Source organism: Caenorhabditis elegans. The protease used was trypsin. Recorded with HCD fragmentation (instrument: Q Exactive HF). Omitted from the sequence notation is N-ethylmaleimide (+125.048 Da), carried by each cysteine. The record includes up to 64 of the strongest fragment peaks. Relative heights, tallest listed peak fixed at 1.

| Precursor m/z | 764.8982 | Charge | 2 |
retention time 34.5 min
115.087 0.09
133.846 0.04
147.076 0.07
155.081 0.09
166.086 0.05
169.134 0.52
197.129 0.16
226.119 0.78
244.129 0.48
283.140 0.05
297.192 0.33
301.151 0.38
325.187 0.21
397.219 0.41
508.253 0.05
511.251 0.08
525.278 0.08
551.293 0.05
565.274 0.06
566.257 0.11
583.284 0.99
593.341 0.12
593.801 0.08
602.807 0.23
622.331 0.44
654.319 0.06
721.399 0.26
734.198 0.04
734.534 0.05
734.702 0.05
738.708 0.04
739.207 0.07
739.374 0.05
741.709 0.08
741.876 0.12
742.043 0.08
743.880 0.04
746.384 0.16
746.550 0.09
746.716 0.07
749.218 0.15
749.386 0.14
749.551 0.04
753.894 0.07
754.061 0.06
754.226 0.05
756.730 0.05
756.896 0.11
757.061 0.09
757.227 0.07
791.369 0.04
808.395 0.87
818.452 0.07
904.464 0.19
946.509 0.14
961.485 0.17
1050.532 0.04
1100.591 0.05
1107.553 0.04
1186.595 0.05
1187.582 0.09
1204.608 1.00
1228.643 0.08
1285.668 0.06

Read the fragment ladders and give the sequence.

Precursor neutral mass is 1527.782 Da (m/z 764.8982, charge state 2+).

y ladder, starting at 19.018 for water plus a proton, read from the C-terminus:
y1 147.076: +128.058 = Q
y2 244.129: +97.053 = P
y3 301.151: +57.022 = G
y(n) 583.284: +282.133 = an unresolved gap
y(n) 654.319: +71.035 = A
y(n) 808.395: +154.076 = tentatively G + P, order unknown
y(n) 1050.532: +242.137 = tentatively E + L/I, or K + N, order unknown
y(n) 1107.553: +57.021 = G
y(n) 1204.608: +97.055 = P
What is left from the last y ion to MH+: 324.18 = an unresolved gap

b ladder as read from the N-terminus, with a proton (1.007) as the base:
b(n) 226.119: +225.112 = tentatively P + Q, order unknown
b(n) 325.187: +99.068 = V
b(n) 721.399: +396.212 = an unresolved gap
b(n) 818.452: +97.053 = P
b(n) 946.509: +128.057 = tentatively Q, or A + G, order unknown
b(n) 1100.591: +154.082 = tentatively G + P, order unknown
b(n) 1228.643: +128.052 = Q
b(n) 1285.668: +57.025 = G
Final b -> MH+ less water: 225.11 = tentatively P + Q, order unknown

b 818.452 plus y 654.319 differs from the neutral mass plus two protons by 57.03 = G

Reading, N- to C-terminus: <225.112>VPG<242.137>PGA<154.082>QGPQ (unresolved stretches are given as masses).

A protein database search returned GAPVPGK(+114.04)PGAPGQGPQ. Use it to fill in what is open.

Gap 225.112 -> GAP (225.111)
Gap 242.137 -> K(+114.04) (242.138)
Gap 154.082 -> PG (154.074)
Its calculated mass is 1527.779 Da, and the precursor gives 1527.782.

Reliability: confident, 99%
Interpreted peaks: y12+ 1204.608; y6+ 583.284; y9+ 808.395; b3+ 226.119; PV-CO internal 169.134; y2+ 244.129; PGK(+114.04)PGA internal 622.331; PGK(+114.04) internal 397.219; y3+ 301.151; a4+ 297.192; b7+ 721.399; y12++ 602.807; b4+ 325.187; PV internal 197.129; b10+ 946.509; PVPGK(+114.04) internal 593.341; y6-NH3+ 566.257; PG internal 155.081; y12-NH3+ 1187.582; b13+ 1228.643; y1+ 147.076; b8+ 818.452; b14+ 1285.668; y7+ 654.319; y3-H2O+ 283.140; PGAPGQ internal 508.253; PGK(+114.04)PG internal 551.293; b12+ 1100.591; y9-NH3+ 791.369; y11+ 1107.553; y10+ 1050.532